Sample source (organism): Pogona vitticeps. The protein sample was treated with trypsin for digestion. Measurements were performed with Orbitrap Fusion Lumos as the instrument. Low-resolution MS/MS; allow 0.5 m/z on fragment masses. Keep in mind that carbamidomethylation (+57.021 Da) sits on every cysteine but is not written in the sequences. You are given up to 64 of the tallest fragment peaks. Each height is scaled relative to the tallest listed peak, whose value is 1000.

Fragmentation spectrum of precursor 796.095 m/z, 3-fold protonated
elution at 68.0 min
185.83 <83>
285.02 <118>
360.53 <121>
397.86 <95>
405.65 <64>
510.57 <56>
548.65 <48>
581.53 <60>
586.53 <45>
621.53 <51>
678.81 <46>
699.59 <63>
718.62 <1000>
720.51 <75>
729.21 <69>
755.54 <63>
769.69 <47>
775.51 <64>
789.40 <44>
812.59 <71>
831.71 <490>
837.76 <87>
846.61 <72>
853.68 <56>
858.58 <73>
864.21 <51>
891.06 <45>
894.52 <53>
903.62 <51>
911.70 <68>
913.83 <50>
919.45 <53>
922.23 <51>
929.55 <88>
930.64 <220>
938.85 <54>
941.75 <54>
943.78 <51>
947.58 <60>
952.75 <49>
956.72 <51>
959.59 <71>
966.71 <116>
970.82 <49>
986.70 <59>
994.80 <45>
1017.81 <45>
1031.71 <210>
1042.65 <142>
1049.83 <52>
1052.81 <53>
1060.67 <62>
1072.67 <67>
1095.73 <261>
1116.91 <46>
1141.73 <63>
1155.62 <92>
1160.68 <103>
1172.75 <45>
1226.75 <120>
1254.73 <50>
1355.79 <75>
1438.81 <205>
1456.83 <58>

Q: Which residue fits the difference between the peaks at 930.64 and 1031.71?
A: The separation is 101.07, consistent with threonine (T) at residue mass 101.05.

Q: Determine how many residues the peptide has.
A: 22 residues long.

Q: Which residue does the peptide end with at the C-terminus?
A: That is arginine (R).

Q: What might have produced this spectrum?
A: ALVILAKGAEEMETVIPTDVMR (confidence 99%)

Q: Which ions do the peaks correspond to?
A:
b5	510.57
b11 2+	548.65
b6	581.53
y5	621.53
y6	718.62
y13 2+	775.51
y7	831.71
b9	837.76
y16-H2O 2+	894.52
y16 2+	903.62
y8	930.64
b10	966.71
y9	1031.71
b11	1095.73
y10	1160.68
b12	1226.75
b13	1355.79
b14-H2O	1438.81
b14	1456.83